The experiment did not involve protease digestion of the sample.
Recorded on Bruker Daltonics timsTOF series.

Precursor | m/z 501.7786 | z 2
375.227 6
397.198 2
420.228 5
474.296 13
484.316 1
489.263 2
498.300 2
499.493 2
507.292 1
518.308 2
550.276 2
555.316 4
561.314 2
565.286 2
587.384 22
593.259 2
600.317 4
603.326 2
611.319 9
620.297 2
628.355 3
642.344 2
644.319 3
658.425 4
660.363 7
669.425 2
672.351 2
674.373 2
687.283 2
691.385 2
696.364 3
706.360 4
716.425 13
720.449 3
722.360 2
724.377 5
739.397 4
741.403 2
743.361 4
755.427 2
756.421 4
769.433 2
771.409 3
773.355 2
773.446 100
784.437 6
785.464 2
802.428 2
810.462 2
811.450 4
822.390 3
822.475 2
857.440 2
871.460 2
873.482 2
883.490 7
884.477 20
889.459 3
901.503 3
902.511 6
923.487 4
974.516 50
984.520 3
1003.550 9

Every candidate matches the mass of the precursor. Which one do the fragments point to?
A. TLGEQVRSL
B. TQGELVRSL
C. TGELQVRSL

B; TQGELVRSL. Totals of matched b and y ions: 6 for A, 8 for B and 6 for C.

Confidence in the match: 0.99
Annotated peaks: y3 +RSL (375.23), y4 +V (474.30), y5 +L (587.38), y6 +E (716.43), y7 +G (773.45), y8 +Q (901.50), b7 (784.44), b8 +S (871.46), y7-H2O (755.43), y7-NH3 (756.42), y8-H2O (883.49), y8-NH3 (884.48), int ELVR (498.30)